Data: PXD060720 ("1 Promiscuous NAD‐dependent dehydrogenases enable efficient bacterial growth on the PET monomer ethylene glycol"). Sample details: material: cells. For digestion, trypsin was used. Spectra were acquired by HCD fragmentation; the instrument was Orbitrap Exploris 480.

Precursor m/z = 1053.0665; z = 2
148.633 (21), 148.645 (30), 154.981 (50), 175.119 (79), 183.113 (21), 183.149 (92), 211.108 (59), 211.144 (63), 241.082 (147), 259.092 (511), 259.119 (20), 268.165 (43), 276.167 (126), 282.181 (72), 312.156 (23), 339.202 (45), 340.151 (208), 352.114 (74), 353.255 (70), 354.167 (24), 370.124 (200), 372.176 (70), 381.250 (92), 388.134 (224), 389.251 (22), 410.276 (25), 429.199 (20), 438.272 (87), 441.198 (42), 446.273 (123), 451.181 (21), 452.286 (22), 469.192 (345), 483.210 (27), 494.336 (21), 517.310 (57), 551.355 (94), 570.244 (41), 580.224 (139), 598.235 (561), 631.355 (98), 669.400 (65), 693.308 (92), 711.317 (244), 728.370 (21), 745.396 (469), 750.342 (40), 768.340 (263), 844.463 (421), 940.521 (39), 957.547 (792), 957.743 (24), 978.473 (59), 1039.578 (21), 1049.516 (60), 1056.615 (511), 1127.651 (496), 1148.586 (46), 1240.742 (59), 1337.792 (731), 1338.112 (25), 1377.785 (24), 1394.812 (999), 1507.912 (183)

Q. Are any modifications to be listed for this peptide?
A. Yes. To be listed: cyclisation to pyroglutamate on the N-terminus.

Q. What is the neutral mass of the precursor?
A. It comes to 2104.118 Da, via (m/z − 1.00728) × 2.

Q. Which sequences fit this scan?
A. [-17.0265]-QVEEELGPIAVLVNNAGITR
Match probability: 0.99

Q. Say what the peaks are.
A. [(175.119, "y1"), (183.113, "a2"), (183.149, "internal-PI-CO"), (211.108, "b2"), (211.144, "internal-PI"), (241.082, "internal-EE-H2O"), (259.092, "internal-EE"), (268.165, "internal-LGP"), (276.167, "y2"), (282.181, "internal-PIA"), (312.156, "a3"), (339.202, "internal-GPIA"), (340.151, "b3"), (354.167, "internal-EEL-H2O"), (370.124, "internal-EEE-H2O"), (372.176, "internal-EEL"), (381.250, "internal-LGPI"), (388.134, "internal-EEE"), (389.251, "y3"), (429.199, "internal-EELG"), (441.198, "a4"), (446.273, "y4"), (451.181, "b4-H2O"), (469.192, "b4"), (494.336, "internal-PIAVL"), (517.310, "y5"), (570.244, "a5"), (580.224, "b5-H2O"), (598.235, "b5"), (631.355, "y6"), (669.400, "y13^2"), (693.308, "b6-H2O"), (711.317, "b6"), (728.370, "y7-NH3"), (745.396, "y7"), (768.340, "b7"), (844.463, "y8"), (940.521, "y9-NH3"), (957.547, "y9"), (978.473, "b9"), (1049.516, "b10"), (1056.615, "y10"), (1127.651, "y11"), (1148.586, "b11"), (1240.742, "y12"), (1337.792, "y13"), (1377.785, "y14-NH3"), (1394.812, "y14")]

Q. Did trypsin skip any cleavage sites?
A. Zero missed sites.

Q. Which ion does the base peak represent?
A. m/z 1394.812 represents y14, namely the last 14 residues (GPIAVLVNNAGITR), charge 1+.

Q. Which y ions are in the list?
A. y1, y2, y3, y4, y5, y6, y7, y8, y9, y10, y11, y12, y13 and y14.

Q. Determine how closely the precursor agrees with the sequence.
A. The m/z should be 1053.0655 in theory, so the error is +1.0 ppm.